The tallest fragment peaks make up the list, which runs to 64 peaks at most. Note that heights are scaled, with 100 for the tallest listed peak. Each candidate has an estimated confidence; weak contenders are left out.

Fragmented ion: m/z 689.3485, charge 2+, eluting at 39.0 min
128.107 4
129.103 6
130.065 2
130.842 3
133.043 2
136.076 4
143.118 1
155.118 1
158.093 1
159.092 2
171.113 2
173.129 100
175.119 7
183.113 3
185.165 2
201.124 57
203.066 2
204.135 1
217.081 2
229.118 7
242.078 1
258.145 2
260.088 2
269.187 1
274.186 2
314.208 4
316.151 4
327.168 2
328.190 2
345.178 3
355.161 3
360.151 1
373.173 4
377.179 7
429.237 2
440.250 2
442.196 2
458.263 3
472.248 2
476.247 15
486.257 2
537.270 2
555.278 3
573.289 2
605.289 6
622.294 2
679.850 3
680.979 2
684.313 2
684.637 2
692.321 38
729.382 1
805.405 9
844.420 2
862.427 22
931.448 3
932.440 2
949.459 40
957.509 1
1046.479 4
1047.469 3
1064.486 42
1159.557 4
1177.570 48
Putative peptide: TVLDSGISEVRSD
Match probability: 0.99
Modifications: none | From protein: Alpha-crystallin A chain (CRYAA, P02489) | Position in protein: 55-67 | Measured neutral mass: 1376.682 Da | Order not fixed by the main ion series: T1-V2, R11-D13
Ion assignments: 143.118 int. GI-CO, 171.113 int. GI, 173.129 a2+, 183.113 b2-H2O+, 201.124 b2+, 203.066 y2-H2O+, 217.081 int. SE, 229.118 int. LD, 242.078 int. DSG-H2O, 258.145 int. SGI, 260.088 int. DSG, 314.208 b3+, 316.151 int. LDS, 328.190 int. VLD, 345.178 int. SGIS, 360.151 y3-NH3+, 373.173 int. LDSG, 377.179 y3+, 429.237 b4+, 476.247 y4+, 555.278 b6-H2O+, 573.289 b6+, 605.289 y5+, 692.321 y6+, 805.405 y7+, 844.420 y8-H2O+, 862.427 y8+, 931.448 y9-H2O+, 932.440 y9-NH3+, 949.459 y9+, 1046.479 y10-H2O+, 1047.469 y10-NH3+, 1064.486 y10+, 1159.557 y11-H2O+, 1177.570 y11+

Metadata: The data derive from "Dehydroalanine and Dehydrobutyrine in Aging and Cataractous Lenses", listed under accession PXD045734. The analysed material came from Homo sapiens. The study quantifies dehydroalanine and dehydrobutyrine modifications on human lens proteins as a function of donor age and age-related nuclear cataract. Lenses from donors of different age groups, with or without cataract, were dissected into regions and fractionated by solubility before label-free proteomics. Proteins were cut into peptides with trypsin. For these measurements the instrument was Q Exactive and fragmentation was done by HCD.